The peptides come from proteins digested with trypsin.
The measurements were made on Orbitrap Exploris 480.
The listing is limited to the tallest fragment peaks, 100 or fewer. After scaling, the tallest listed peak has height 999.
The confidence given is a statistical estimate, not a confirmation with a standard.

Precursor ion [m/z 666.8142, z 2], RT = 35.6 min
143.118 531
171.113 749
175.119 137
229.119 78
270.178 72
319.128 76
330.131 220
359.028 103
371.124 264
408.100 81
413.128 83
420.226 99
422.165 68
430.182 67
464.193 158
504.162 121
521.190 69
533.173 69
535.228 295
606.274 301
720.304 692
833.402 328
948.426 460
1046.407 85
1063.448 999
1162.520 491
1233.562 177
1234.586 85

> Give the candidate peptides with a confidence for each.
VAVDDLNAAC[+57.0215]ER (very strong)

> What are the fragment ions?
y1 +R at 175.119, y3 +C[+57.0215]E at 464.193, y4 +A at 535.228, y5 +A at 606.274, y6 +N at 720.304, y7 +L at 833.402, y8 +D at 948.426, y9 +D at 1063.448, y10 +V at 1162.520, y11 +A at 1233.562, b2 +VA at 171.113, b3 +V at 270.178, y9-NH3 at 1046.407, a2 at 143.118, internal DL at 229.119, internal VDD at 330.131

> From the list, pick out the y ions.
y1, y3, y4, y5, y6, y7, y8, y9, y10 and y11.

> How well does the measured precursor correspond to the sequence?
Referenced to the computed m/z of 666.8143, the error is -0.1 ppm.